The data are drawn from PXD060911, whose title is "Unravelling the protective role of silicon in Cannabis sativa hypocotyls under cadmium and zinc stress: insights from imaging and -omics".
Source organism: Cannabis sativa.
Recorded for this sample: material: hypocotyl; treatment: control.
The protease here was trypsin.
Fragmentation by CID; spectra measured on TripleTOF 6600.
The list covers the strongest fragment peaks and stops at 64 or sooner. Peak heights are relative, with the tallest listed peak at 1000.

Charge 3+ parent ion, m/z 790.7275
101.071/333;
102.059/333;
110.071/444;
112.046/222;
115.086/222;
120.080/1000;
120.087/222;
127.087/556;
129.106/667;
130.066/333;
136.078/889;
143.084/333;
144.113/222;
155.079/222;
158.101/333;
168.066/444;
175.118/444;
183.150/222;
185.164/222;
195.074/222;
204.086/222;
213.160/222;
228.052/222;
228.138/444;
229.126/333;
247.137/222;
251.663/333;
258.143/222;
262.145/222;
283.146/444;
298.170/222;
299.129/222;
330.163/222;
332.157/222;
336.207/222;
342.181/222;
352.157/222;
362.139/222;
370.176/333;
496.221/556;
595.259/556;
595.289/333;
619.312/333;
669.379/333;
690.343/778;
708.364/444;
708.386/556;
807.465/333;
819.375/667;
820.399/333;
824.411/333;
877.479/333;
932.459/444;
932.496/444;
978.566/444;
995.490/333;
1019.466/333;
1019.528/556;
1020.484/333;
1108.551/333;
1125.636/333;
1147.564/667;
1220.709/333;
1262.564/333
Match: HADATVLVMGLDQSIEAESLDR
Confidence in the match: secure
PTMs: none
Formula: C99H164N28O37S
Calculated mass: 2369.1533 Da
Explained intensity: 32%
Cleavages seen: 13 of 21
Peak assignments:
101.071,immonium Q
110.071,immonium H
175.118,y1
330.163,int SIE
496.221,b5
595.289,b6
619.312,y5
690.343,y6
708.364,b7
807.465,b8
819.375,y7
932.459,y8
995.490,b10
1019.528,y9
1108.551,b11
1147.564,y10
1262.564,y11